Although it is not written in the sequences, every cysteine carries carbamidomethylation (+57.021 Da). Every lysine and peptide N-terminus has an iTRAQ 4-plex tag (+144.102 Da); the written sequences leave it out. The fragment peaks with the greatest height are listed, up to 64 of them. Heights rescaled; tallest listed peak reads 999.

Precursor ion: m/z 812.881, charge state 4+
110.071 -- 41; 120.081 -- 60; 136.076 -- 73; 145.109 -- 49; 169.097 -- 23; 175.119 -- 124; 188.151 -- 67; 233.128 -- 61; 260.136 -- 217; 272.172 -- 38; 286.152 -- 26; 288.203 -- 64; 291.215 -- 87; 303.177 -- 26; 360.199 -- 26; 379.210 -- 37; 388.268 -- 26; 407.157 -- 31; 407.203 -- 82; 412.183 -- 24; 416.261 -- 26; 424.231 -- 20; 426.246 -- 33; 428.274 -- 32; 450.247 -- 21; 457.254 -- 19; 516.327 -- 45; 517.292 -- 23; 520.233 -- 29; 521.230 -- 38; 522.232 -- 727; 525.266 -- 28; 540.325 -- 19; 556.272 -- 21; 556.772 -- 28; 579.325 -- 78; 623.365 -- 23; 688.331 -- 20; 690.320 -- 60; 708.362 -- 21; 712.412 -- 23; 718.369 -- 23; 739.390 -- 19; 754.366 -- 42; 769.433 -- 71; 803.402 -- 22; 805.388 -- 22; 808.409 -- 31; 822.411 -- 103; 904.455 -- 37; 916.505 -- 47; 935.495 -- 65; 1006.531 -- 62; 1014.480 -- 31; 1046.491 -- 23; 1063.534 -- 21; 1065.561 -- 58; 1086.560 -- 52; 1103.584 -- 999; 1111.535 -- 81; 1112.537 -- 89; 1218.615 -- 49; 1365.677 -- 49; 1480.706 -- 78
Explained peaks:
  110.07 Imm-H
  120.08 Imm-F
  145.11 cleaved tag
  175.12 y1
  288.20 y2
  360.20 b2
  457.25 b3
  522.23 y13 3+
  556.27 int. PGQSVS
  556.77 y9 2+
  739.39 b6
  808.41 b7-H2O
  1065.56 b10-H2O
  1112.54 y9
ID: TNPPGQSVSANTVAESHEGEFGCTLMDLR (high)
Modifications: only the fixed ones
Bonds covered: 7 of 28
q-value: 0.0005
From protein: Plasma membrane calcium-transporting ATPase 4 (Atp2b4, Q6Q477)
Protein's organism: Mus musculus
Stretches of unproven order: T1-N2, P4-Q6, S7-S16, H17-E20, F21-D27

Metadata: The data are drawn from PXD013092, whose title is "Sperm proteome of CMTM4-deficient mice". This one is from Mus musculus. Sample conditions: material: sperm; itraq mix: Cmtm4 knockout and wild type. The peptides come from proteins digested with trypsin. Instrument: Q Exactive.